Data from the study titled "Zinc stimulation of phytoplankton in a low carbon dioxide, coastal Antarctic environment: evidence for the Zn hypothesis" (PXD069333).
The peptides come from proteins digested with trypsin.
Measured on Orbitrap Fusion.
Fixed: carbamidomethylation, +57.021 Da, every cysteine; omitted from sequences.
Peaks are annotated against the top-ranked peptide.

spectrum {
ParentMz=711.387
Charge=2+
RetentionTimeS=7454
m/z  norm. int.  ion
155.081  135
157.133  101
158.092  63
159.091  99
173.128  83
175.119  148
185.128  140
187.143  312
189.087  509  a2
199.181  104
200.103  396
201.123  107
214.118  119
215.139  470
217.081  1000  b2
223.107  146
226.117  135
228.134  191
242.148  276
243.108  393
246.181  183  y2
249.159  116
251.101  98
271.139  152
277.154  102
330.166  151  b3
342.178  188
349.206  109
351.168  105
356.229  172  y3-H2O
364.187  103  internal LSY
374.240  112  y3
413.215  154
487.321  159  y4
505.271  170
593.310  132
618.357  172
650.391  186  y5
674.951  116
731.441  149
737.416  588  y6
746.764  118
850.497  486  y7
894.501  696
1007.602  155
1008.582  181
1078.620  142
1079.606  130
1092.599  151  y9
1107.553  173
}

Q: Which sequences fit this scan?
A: SELNQLSYLQVK
Assignment confidence: 99%